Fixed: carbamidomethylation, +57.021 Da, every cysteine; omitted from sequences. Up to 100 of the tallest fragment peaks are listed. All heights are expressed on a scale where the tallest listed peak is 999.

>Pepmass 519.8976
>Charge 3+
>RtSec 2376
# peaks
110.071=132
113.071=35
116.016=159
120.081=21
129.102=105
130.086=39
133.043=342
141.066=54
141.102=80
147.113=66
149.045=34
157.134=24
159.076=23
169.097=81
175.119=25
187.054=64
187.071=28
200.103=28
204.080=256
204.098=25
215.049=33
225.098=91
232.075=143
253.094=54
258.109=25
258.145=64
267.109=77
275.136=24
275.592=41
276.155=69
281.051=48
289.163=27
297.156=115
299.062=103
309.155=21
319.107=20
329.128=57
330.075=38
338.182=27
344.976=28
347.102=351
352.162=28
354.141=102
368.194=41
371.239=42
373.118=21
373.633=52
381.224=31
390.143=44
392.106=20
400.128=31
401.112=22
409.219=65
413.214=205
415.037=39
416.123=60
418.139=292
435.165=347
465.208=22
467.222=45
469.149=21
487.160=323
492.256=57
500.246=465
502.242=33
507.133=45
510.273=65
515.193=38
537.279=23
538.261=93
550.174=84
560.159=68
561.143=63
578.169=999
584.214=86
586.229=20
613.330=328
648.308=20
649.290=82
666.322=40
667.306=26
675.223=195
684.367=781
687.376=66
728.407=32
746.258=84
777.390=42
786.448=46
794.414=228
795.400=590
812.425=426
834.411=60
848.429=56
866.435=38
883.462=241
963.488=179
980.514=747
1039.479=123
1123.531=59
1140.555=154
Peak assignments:
y1 +K: 147.113
y2 +E: 276.155
y3 +H: 413.214
y4 +S: 500.246
y5 +I: 613.330
y6 +A: 684.367
y7 +Q: 812.425
y8 +A: 883.462
y9 +P: 980.514
y10 +C: 1140.555
b2 +CA: 232.075
b3 +D: 347.102
b4 +A: 418.139
b5 +C: 578.169
b6 +P: 675.223
b7 +A: 746.258
y1-18: 129.102
y1-17: 130.086
y2-18: 258.145
y7-18: 794.414
y7-17: 795.400
y8-17: 866.435
y9-17: 963.488
b4-18: 400.128
b5-18: 560.159
a1: 133.043
a2: 204.080
a3: 319.107
a4: 390.143
a5: 550.174
internal PA-28: 141.102
internal AD-28: 159.076
internal PA: 169.097
internal AD: 187.071
internal AQ: 200.103
internal SH: 225.098
internal ADA: 258.109
internal HE: 267.109
internal PAQ: 297.156
internal ACP: 329.128
internal ISH: 338.182
internal SHE: 354.141
internal PAQA: 368.194
internal AISH: 409.219
internal ISHE: 467.222
Imm-H: 110.071
Candidates, best first:
* CADACPAQAISHEK, 99%
Calculated mass: 1556.6712 Da
Bond coverage: 12 of 13
Measured neutral mass: 1556.671 Da

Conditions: The enzyme used for digestion was trypsin. MS/MS acquired on Orbitrap Exploris 480.